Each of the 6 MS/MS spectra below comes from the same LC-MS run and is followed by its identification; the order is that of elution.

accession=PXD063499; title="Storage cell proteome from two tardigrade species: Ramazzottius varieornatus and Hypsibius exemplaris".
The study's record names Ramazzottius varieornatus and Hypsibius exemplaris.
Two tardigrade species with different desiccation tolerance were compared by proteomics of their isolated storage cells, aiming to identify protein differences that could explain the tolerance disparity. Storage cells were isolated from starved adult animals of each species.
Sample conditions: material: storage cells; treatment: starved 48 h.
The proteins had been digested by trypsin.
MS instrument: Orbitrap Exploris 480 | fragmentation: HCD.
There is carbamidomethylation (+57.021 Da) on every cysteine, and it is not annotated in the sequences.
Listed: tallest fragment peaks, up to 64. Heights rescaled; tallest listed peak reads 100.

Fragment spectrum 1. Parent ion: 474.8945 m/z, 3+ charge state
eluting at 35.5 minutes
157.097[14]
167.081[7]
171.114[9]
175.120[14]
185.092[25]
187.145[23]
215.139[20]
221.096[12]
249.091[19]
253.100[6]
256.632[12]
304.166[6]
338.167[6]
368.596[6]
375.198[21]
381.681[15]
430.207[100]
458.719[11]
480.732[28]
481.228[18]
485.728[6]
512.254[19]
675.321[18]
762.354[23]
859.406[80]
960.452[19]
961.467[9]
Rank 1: M[Oxidation]TTLTPSYHAER
Match confidence: confident
Not ruled out: none
Precursor mass error: +0.5 ppm; Bond coverage: 9 of 11; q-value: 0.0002; From protein: Glutamine-dependent NAD(+) synthetase (RvY_08491-1, A0A1D1V5Y9); Location: 652-663; Taxon: Ramazzottius varieornatus; Neutral mass: 1421.662 Da
Peak labels:
y1+	175.120
b2-CH4SO+	185.092
internal-TL-CO	187.145
internal-TL	215.139
a2+	221.096
b2+	249.091
y4++	256.632
y2+	304.166
y5++	338.167
y3+	375.198
y6++	381.681
y7++	430.207
y8++	480.732
y4+	512.254
y5+	675.321
y6+	762.354
y7+	859.406
y8+	960.452

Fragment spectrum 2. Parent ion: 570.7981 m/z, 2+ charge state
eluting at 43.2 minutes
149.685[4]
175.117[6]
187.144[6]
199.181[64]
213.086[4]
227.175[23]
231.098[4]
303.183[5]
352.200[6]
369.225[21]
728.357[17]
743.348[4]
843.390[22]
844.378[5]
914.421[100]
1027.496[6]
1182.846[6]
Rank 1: LIADTEEPPR
Match confidence: confident
Not ruled out: none
Precursor mass error: -0.5 ppm; Bond coverage: 6 of 9; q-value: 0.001; From protein: 10-formyltetrahydrofolate dehydrogenase (RvY_05615-1, A0A1D1UW71); Location: 183-192; Taxon: Ramazzottius varieornatus; Neutral mass: 1139.582 Da
Peak labels:
y1+	175.117
a2+	199.181
internal-TE-H2O	213.086
b2+	227.175
internal-TE	231.098
y3-NH3+	352.200
y3+	369.225
y6+	728.357
y7+	843.390
y8+	914.421
y9+	1027.496

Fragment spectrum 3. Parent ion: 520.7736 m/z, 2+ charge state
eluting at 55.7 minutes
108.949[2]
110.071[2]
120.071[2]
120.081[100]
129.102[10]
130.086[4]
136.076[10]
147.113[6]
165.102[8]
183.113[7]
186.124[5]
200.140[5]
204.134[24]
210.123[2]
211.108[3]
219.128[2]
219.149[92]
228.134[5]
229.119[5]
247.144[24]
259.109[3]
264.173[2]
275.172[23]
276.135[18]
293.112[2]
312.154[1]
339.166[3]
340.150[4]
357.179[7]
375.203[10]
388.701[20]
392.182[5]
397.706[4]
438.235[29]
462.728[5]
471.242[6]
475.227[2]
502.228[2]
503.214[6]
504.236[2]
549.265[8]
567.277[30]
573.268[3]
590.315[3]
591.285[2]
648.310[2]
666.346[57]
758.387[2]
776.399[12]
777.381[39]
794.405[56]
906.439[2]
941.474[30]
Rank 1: VFQVEYAGK
Match confidence: confident
Not ruled out: none
Precursor mass error: -1.2 ppm; Bond coverage: 8 of 8; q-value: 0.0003; From protein: Proteasome subunit alpha type (RvY_15699-1, A0A1D1VVV4); Location: 21-29; Taxon: Ramazzottius varieornatus; Neutral mass: 1039.533 Da
Peak labels:
Imm-F	120.081
y1-H2O+	129.102
y1-NH3+	130.086
Imm-Y	136.076
y1+	147.113
y2-H2O+	186.124
internal-QV-CO	200.140
y2+	204.134
y4-NH3++	211.108
a2+	219.149
internal-QV	228.134
internal-VE	229.119
b2+	247.144
y3+	275.172
internal-FQ	276.135
internal-EY	293.112
internal-QVE-H2O	339.166
internal-QVE	357.179
b3+	375.203
y7-H2O++	388.701
internal-VEY	392.182
y7++	397.706
y4+	438.235
y8-NH3++	462.728
y8++	471.242
y5-H2O+	549.265
y5+	567.277
y6+	666.346
y7-H2O+	776.399
y7-NH3+	777.381
y7+	794.405
y8+	941.474

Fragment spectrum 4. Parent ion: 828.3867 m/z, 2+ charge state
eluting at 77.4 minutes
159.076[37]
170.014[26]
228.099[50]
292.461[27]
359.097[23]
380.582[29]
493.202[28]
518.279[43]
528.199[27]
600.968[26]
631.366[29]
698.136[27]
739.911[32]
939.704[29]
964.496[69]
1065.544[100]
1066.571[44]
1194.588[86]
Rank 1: GTSSEETGEFLELEK
Match confidence: fairly confident
Not ruled out: none
Precursor mass error: +0.9 ppm; Bond coverage: 6 of 14; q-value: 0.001; From protein: Uncharacterized protein (RvY_07710-1, A0A1D1V3A0); Location: 44-58; Taxon: Ramazzottius varieornatus; Neutral mass: 1654.759 Da
Peak labels:
b2+	159.076
b3-H2O+	228.099
y4+	518.279
y5+	631.366
y8+	964.496
y9+	1065.544
y10+	1194.588

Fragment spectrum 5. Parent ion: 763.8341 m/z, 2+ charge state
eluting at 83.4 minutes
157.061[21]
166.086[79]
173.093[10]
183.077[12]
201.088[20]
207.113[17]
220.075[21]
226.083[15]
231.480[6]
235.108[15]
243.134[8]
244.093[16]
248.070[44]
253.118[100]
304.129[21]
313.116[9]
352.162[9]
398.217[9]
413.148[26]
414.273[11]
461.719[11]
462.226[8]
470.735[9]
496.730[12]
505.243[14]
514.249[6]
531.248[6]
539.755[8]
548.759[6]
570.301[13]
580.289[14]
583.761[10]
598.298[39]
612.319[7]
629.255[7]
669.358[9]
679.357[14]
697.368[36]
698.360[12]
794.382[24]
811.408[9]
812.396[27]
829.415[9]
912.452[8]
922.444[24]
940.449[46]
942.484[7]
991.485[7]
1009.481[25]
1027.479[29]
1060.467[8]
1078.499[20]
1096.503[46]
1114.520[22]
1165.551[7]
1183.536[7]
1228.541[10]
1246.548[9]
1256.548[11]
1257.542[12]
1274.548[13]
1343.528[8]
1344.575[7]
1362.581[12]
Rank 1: EAFLHVDQSSCSF
Match confidence: confident
Not ruled out: none
Precursor mass error: +1.9 ppm; Bond coverage: 9 of 12; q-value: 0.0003; From protein: Apolipoprotein D (RvY_00321-1, A0A1D1UJR8); Location: 182-194; Taxon: Ramazzottius varieornatus; Neutral mass: 1525.654 Da
Peak labels:
y1+	166.086
a2+	173.093
b2-H2O+	183.077
b2+	201.088
internal-SC-CO	220.075
y2-H2O+	235.108
internal-DQ	244.093
internal-SC	248.070
y2+	253.118
internal-HVD	352.162
internal-FLH	398.217
y3+	413.148
b8-H2O++	461.719
b8++	470.735
b9-H2O++	505.243
b9++	514.249
b10-H2O++	548.759
a5+	570.301
b5-H2O+	580.289
b5+	598.298
b11-NH3++	629.255
b6-H2O+	679.357
b6+	697.368
b7-H2O+	794.382
b7+	812.396
b8-H2O+	922.444
b8+	940.449
b9-H2O+	1009.481
b9+	1027.479
b10-H2O+	1096.503
b10+	1114.520
a11+	1246.548
b11-H2O+	1256.548
b11-NH3+	1257.542
b11+	1274.548
b12-NH3+	1344.575

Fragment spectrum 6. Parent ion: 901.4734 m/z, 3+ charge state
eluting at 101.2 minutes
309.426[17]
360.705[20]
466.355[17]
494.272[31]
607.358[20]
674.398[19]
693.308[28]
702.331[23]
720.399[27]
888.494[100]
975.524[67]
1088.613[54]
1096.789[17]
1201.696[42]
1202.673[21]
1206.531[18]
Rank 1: SHGVLLFNSNAM[Oxidation]DVILSPAPAITYR
Match confidence: fairly confident
Not ruled out: none
Precursor mass error: +3.2 ppm; Bond coverage: 7 of 24; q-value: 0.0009; From protein: P-type domain-containing protein (RvY_01015-1, A0A1D1UPJ7); Location: 326-350; Taxon: Ramazzottius varieornatus; Neutral mass: 2701.398 Da
Peak labels:
y6++	360.705
b5+	494.272
b6+	607.358
b13-NH3++	693.308
y6+	720.399
y8+	888.494
y9+	975.524
y10+	1088.613
y11+	1201.696